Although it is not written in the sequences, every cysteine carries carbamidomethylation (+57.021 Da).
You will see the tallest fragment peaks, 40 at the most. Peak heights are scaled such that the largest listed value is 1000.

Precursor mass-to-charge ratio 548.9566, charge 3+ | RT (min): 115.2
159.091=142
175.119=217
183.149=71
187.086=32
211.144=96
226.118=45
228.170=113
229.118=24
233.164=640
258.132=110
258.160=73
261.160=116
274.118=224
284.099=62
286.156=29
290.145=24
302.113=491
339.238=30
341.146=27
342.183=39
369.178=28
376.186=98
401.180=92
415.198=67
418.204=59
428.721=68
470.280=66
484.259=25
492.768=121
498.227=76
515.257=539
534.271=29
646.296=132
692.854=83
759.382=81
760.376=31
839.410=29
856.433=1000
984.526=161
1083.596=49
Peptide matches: {"FLDWVKPLMPQDR": "confident"}
Formula: C77H117N19O19S; Theoretical neutral mass: 1643.8494 Da; Matched intensity: 97%; Cleavages seen: 11 of 12; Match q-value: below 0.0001; Protein: MOSC domain protein (SPO0531, Q5LW12); Organism: Ruegeria pomeroyi; Measured neutral mass: 1643.848 Da; Residues the ladder does not order: F1-L2
Ions assigned:
  175.119 y1 +R
  290.145 y2 +D
  418.204 y3 +Q
  515.257 y4 +P
  258.132 y4(2+)
  646.296 y5 +M
  759.382 y6 +L
  856.433 y7 +P
  428.721 y7(2+)
  984.526 y8 +K
  492.768 y8(2+)
  1083.596 y9 +V
  692.854 y11(2+) +DW
  261.160 b2 +FL
  376.186 b3 +D
  401.180 y3-NH3
  498.227 y4-NH3
  839.410 y7-NH3
  484.259 y8-NH3(2+)
  233.164 a2
  183.149 int(PL-CO)
  211.144 int(PL)
  226.118 int(PQ)
  228.170 int(VK)
  229.118 int(LD)
  258.160 int(WV-CO)
  274.118 int(DW-CO)
  286.156 int(WV)
  302.113 int(DW)
  339.238 int(KPL)
  341.146 int(PQD)
  342.183 int(PLM)
  415.198 int(LDW)
  470.280 int(KPLM)
  159.091 immonium W

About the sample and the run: Organisms in this study: Alteromonas macleodii and Ruegeria pomeroyi DSS-3. Recorded for this sample: strain: DSS-3; material: cells; medium: acetate. Proteolysis was carried out with trypsin. Data acquired on Orbitrap Fusion.